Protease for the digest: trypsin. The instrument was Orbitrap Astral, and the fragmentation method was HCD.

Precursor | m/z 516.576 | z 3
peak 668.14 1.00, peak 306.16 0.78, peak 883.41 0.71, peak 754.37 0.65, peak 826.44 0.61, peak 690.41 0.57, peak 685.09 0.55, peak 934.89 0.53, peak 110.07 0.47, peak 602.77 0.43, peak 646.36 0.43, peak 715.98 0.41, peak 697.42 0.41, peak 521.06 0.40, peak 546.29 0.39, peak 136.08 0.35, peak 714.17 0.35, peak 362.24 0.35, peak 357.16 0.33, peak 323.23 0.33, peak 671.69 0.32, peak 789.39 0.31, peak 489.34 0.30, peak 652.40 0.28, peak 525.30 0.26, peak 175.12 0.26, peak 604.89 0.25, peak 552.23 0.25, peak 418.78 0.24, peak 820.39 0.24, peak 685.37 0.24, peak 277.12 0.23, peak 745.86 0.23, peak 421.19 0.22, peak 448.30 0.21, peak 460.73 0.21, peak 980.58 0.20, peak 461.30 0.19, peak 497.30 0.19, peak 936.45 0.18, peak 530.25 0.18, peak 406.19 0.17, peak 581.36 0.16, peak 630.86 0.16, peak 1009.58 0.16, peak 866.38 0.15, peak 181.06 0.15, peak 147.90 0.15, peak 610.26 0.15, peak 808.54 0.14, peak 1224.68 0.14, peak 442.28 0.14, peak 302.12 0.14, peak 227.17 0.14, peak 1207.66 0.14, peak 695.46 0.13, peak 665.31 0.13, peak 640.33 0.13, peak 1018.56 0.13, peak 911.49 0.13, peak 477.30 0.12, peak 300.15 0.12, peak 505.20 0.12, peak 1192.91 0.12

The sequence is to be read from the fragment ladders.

The precursor has m/z 516.576 and charge 3+, which gives a neutral mass of 1546.706 Da.

y-ion ladder, read starting at the C-terminus, from H2O plus a proton (19.018):
y1 175.12: +156.10 = R
y2 306.16: +131.04 = M
y3 421.19: +115.03 = D
y4 552.23: +131.04 = M
y5 665.31: +113.08 = L/I
Gap between the last y ion and the whole peptide (MH+): 882.40 = a stretch of undetermined residues

The b ladder begins at 1.007 (a proton) and is read from the N-terminus:
b1 362.24: +361.23 = G with the terminal +304.21
b2 525.30: +163.06 = Y
b3 640.33: +115.03 = D
b4 754.37: +114.04 = N
b5 883.41: +129.04 = E

Match: (tmtpro)-GYDNELMDMR, calculated mass 1546.708 Da. The ladders do not distinguish L from I.

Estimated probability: 99%
Peak assignments:
m/z 175.12: y1
m/z 306.16: y2
m/z 421.19: y3
m/z 552.23: y4
m/z 665.31: y5
m/z 362.24: b1
m/z 525.30: b2
m/z 640.33: b3
m/z 754.37: b4
m/z 883.41: b5
m/z 866.38: b5-NH3
m/z 497.30: a2
m/z 136.08: imm. Y